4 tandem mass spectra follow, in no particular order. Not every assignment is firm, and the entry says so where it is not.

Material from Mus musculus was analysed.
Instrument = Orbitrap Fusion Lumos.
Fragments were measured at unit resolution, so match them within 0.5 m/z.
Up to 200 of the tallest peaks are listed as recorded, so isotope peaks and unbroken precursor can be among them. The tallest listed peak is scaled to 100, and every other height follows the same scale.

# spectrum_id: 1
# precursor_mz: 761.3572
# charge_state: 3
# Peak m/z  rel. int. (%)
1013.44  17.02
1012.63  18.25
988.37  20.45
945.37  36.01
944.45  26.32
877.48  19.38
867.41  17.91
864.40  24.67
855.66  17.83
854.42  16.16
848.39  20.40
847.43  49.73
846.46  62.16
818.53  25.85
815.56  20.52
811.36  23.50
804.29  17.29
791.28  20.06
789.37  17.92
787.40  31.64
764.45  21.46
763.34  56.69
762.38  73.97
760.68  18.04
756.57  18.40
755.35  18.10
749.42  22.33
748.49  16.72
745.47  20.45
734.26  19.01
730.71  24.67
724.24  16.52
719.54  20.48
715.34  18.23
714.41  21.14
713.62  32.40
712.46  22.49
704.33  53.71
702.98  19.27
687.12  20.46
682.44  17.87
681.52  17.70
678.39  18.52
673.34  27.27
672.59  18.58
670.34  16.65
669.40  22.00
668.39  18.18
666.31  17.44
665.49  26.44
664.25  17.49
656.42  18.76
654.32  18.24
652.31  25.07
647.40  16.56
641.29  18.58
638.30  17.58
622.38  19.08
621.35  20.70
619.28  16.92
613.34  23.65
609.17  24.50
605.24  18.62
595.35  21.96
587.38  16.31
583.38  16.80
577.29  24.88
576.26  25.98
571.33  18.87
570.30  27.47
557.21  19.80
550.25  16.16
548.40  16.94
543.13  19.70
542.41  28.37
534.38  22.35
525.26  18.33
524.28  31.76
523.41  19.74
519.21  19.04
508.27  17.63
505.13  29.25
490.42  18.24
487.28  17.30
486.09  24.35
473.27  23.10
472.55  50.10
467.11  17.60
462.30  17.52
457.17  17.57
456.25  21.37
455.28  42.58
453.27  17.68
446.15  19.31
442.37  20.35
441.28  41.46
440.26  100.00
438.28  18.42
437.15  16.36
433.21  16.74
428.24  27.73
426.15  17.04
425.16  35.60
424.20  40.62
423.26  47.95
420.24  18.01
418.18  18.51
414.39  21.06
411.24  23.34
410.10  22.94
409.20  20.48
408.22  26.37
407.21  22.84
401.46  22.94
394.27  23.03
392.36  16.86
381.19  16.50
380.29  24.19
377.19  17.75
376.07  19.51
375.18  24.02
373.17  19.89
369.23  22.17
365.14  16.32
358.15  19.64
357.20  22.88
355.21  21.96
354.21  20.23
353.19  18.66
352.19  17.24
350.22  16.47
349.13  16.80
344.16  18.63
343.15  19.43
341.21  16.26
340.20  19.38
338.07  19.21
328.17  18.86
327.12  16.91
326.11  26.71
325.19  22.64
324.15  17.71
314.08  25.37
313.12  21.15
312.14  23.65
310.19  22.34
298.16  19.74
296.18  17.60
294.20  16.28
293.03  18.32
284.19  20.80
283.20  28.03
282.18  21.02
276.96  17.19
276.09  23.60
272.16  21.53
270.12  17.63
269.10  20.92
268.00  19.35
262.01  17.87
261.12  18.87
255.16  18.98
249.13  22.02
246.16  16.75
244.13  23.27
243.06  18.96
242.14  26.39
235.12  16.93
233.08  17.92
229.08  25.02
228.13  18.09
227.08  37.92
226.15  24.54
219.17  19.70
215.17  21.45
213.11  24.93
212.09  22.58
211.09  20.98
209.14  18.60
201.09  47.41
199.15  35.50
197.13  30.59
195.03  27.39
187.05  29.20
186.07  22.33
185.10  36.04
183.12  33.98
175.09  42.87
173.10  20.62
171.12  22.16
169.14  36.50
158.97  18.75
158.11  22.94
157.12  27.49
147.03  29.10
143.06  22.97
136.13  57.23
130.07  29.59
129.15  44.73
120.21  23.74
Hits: none found

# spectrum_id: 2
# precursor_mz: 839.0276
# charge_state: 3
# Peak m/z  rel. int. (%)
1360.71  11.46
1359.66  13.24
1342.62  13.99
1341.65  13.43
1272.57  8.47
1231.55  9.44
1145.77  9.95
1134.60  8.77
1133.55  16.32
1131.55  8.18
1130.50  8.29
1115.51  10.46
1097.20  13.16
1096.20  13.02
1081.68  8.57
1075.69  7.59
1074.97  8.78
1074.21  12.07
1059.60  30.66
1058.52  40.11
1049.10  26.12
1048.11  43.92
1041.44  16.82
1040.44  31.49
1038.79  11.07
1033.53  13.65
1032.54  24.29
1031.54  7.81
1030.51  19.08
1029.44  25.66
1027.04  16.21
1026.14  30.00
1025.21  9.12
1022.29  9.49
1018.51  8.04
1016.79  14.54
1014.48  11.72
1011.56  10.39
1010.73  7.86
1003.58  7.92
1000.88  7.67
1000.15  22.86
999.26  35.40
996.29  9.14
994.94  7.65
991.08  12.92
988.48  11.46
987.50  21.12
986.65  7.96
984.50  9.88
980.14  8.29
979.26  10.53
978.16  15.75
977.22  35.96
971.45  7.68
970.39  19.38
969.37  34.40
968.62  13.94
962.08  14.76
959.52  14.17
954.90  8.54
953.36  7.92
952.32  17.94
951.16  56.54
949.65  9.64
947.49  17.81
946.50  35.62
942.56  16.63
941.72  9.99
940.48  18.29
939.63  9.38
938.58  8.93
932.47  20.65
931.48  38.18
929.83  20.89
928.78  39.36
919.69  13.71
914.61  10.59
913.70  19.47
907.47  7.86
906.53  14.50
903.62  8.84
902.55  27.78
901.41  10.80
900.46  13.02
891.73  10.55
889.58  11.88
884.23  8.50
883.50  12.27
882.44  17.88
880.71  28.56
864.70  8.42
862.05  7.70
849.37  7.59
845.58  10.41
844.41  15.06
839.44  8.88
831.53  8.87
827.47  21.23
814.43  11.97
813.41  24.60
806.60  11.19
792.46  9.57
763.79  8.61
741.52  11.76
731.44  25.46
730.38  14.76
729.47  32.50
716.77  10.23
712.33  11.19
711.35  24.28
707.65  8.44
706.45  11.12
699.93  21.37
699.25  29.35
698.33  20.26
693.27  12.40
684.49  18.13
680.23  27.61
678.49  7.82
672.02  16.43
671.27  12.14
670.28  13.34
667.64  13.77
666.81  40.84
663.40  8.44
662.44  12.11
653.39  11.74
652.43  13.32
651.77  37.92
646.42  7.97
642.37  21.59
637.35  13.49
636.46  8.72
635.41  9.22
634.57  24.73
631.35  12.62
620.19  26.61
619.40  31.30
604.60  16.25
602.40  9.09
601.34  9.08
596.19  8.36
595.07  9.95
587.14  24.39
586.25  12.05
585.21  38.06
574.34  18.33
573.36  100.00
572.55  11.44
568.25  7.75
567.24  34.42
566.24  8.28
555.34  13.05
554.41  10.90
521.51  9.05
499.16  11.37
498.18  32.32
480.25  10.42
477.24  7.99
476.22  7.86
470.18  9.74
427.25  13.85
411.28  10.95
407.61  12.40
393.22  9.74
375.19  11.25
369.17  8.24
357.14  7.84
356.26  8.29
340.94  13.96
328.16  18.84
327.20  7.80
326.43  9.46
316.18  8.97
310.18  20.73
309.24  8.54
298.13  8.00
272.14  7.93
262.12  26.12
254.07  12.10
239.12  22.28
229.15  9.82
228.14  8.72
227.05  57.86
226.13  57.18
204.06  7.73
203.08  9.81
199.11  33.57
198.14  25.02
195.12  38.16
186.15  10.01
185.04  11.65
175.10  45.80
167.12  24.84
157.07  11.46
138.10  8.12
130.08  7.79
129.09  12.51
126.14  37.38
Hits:
- HTGMASIDSSAPETTSDSS[Phospho]PTLSR, probability 80%
- HTGMASIDSSAPETTSDS[Phospho]SPTLSR, probability 15%
The doubt is over which residue is modified.
Organism: Mus musculus
Matched peaks, assuming the first: 157.07 = y1-H2O | 175.10 = y1 | 239.12 = b2 | 262.12 = y2 | 375.19 = y3 | 427.25 = b4 | 476.22 = y4 | 498.18 = b5 | 499.16 = b5 13C | 555.34 = y5-H2O | 567.24 = b6-H2O or y11-H3PO4^2 | 573.36 = y5 | 574.34 = y5 13C | 585.21 = b6 | 586.25 = b6 13C | 642.37 = y6-H3PO4 | 693.27 = b14^2 | 698.33 = b7 | 729.47 = y13^2 | 813.41 = b8 | 814.43 = b8 13C | 844.41 = y8-H3PO4 | 845.58 = y8-H3PO4 13C | 900.46 = b9 or y17-H2O^2 | 931.48 = y9-H3PO4 | 932.47 = y9-H3PO4 13C | 969.37 = b10-H2O | 970.39 = b10-H2O 13C | 987.50 = b10 | 988.48 = b10 13C | 1029.44 = y9 | 1030.51 = y9 13C | 1040.44 = b11-H2O | 1041.44 = b11-H2O 13C | 1058.52 = b11 | 1059.60 = b11 13C | 1130.50 = y10 | 1133.55 = y11-H3PO4 | 1134.60 = y11-H3PO4 13C | 1231.55 = y11 | 1359.66 = y13-H3PO4 | 1360.71 = y13-H3PO4 13C

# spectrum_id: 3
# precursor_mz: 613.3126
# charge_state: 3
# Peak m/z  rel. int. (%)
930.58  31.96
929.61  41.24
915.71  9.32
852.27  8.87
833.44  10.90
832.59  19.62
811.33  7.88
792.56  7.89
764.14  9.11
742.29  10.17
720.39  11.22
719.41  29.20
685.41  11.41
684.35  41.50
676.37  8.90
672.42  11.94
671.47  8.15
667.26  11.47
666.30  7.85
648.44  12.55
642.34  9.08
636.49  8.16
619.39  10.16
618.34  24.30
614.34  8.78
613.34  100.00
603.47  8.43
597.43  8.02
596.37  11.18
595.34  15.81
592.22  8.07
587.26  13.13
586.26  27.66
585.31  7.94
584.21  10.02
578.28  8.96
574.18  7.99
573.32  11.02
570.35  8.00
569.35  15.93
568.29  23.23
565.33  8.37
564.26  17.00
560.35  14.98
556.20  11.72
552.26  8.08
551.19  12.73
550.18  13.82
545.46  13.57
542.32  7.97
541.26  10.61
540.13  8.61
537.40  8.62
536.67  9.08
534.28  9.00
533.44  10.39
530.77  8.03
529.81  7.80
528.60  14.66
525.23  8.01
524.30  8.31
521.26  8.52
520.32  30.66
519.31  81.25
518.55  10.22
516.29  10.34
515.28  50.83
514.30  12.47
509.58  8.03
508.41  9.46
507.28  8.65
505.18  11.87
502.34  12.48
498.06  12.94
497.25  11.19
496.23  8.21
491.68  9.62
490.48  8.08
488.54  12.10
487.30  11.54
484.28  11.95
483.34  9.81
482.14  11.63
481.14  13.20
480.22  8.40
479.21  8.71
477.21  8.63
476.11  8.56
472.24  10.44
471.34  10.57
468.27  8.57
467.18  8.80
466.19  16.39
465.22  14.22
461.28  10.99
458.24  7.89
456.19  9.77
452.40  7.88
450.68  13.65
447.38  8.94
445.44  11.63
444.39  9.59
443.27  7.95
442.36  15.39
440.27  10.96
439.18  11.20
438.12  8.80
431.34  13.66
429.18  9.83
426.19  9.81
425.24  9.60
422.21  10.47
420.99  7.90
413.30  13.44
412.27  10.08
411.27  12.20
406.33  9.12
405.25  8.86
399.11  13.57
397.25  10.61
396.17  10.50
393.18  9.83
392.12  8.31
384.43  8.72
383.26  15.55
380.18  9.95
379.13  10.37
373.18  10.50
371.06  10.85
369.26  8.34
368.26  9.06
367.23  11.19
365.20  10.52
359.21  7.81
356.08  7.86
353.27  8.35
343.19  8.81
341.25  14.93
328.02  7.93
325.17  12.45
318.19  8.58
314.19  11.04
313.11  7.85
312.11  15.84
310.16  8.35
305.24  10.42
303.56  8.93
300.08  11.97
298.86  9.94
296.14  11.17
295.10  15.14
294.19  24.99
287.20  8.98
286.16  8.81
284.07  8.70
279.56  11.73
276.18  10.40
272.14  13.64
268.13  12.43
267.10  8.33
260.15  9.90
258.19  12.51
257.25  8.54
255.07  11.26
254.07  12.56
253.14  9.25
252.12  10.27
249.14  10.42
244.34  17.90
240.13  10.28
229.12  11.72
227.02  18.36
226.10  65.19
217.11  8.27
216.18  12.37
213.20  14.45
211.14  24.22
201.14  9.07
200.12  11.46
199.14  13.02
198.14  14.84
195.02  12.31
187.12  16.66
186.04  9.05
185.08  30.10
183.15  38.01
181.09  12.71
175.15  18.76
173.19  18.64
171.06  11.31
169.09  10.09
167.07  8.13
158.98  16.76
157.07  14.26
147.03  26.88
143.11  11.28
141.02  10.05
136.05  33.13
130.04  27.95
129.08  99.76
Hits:
- KSS[Phospho]WDPKPITVPQFK, probability 70%
- KS[Phospho]SWDPKPITVPQFK, probability 30%
The doubt is over which residue is modified.
Organism: Mus musculus
Matched peaks, assuming the first: 129.08 = y1-H2O | 147.03 = y1 | 216.18 = b2 | 294.19 = y2 | 422.21 = y3 | 519.31 = y4 | 520.32 = y4 13C | 586.26 = b5-H3PO4 | 587.26 = b5-H3PO4 13C | 618.34 = y5 | 619.39 = y5 13C | 666.30 = b5-H2O | 684.35 = b5 | 685.41 = b5 13C | 719.41 = y6 | 720.39 = y6 13C | 811.33 = b7-H3PO4 | 832.59 = y7 | 833.44 = y7 13C | 929.61 = y8

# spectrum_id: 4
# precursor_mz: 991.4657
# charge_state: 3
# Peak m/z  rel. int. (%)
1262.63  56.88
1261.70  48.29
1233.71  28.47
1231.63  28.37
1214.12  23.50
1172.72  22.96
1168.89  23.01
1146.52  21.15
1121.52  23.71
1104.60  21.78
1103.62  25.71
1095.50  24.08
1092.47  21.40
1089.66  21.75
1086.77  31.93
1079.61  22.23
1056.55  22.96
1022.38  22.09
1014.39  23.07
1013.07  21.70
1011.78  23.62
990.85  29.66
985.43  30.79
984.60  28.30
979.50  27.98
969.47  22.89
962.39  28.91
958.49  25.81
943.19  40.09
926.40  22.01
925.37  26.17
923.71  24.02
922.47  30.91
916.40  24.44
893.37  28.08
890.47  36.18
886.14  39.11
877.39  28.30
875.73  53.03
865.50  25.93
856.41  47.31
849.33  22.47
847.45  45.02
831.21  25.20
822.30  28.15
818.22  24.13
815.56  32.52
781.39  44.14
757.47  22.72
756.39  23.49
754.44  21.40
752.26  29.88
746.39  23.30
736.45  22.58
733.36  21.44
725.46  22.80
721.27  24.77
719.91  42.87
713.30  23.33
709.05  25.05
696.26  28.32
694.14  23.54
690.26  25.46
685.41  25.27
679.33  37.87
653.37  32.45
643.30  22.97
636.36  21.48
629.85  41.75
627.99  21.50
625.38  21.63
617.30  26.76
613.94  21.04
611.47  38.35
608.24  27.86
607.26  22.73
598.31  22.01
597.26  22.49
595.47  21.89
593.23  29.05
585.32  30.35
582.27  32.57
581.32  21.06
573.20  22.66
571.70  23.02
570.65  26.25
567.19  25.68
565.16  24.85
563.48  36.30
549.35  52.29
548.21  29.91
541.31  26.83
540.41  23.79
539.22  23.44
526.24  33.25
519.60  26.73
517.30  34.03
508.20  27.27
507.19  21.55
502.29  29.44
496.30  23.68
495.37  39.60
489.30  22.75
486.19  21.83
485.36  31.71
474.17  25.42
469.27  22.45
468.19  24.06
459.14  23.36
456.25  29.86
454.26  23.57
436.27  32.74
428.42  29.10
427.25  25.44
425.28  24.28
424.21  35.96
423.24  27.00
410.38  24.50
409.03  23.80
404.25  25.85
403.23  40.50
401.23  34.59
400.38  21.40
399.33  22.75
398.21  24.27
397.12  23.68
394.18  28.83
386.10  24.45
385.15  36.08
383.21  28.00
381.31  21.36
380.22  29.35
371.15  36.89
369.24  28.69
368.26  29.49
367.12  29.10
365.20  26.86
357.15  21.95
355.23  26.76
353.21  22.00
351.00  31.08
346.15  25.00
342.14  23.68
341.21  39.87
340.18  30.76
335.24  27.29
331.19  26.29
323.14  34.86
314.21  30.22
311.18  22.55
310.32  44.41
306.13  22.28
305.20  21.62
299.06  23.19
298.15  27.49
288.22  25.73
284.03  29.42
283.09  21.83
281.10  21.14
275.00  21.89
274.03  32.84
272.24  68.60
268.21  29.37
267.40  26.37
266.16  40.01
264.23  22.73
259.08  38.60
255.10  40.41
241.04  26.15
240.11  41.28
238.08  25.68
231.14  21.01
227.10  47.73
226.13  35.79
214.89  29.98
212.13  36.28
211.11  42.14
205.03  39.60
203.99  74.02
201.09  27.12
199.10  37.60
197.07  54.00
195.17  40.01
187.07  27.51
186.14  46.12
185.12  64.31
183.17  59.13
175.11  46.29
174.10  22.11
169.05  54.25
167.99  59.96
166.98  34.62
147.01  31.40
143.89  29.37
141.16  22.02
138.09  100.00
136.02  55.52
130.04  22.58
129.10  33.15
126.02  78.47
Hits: unknown